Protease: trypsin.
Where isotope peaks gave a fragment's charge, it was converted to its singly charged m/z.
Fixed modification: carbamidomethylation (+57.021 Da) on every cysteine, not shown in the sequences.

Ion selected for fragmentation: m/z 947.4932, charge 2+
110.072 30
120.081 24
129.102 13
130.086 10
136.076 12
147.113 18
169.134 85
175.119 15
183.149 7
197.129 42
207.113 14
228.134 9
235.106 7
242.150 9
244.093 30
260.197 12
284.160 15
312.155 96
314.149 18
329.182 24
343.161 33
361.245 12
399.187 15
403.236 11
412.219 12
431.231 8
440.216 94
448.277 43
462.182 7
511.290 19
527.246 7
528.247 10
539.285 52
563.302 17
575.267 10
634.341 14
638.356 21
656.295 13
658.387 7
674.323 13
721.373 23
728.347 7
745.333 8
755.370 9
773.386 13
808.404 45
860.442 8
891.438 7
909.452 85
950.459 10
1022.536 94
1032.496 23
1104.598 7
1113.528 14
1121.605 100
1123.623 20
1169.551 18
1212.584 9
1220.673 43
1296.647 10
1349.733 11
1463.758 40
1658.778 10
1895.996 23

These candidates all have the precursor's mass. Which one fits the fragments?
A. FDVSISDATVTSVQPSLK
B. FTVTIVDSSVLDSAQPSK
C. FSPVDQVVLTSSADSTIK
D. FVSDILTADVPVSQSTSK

The answer is C. Per candidate, the matched b and y ions number 2 for A, 1 for B, 16 for C and 1 for D.

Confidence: high
Annotation: 120.08 [imm(F)], 129.10 [y1-H2O], 130.09 [y1-NH3], 147.11 [y1], 169.13 [int PV-CO], 197.13 [int PV], 207.11 [a2], 228.13 [int QV], 235.11 [b2], 244.09 [int DQ], 260.20 [y2], 284.16 [int SPV], 312.16 [int PVD], 314.15 [b3-H2O], 343.16 [int VDQ], 361.25 [y3], 399.19 [int SPVD], 403.24 [a4], 431.23 [b4], 440.22 [int PVDQ], 448.28 [y4], 528.25 [b5-H2O], 539.29 [int PVDQV], 563.30 [y5], 634.34 [y6], 721.37 [y7], 755.37 [b7-H2O], 773.39 [b7], 808.40 [y8], 891.44 [y9-H2O], 909.45 [y9], 1022.54 [y10], 1121.61 [y11], 1220.67 [y12], 1463.76 [y14]